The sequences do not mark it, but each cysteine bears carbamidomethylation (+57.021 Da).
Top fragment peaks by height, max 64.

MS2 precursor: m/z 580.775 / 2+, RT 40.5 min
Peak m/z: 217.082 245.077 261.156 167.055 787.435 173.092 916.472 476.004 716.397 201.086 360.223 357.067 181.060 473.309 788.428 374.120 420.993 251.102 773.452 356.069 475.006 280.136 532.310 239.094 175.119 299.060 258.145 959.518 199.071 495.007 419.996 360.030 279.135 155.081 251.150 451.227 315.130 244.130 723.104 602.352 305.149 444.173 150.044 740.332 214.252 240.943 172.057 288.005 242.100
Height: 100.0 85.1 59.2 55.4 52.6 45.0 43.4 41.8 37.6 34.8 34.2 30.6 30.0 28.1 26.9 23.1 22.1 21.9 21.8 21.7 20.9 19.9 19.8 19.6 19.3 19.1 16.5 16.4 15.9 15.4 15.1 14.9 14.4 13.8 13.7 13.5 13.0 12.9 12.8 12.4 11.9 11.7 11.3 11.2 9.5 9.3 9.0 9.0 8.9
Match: DEEANELVNK (firm)
Chemical formula: C47H77N13O21
Monoisotopic mass: 1159.5357 Da
Intensity explained: 41%
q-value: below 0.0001
Precursor neutral mass: 1159.535 Da
Stretches of unproven order: D1-E2, N9-K10
Peak assignments: a2 217.082, b2 245.077, y2 261.156, y7 787.435, y8 916.472, y6 716.397, y3 360.223, y4 473.309, b3 374.120, internal-EAN 315.130, y2-17 244.130, y5 602.352
Another precursor seems to contribute: AEADGALGVTQK [z=2] - b2 201.086, b5 444.173, y5 532.310, y8 773.452, y10 959.518

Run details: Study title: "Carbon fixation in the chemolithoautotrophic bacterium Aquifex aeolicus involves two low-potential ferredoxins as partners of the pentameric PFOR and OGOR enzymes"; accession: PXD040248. The sample material stems from Aquifex aeolicus. Experimental condition: strain: VF5; material: cells; medium: SME mineral medium with thiosulfate under H2/CO2; time: late exponential phase; extract: total protein extract (5% SDS), S-Trap digestion. Enzymatic digestion was performed using trypsin. Instrument: Q Exactive; fragmentation: HCD.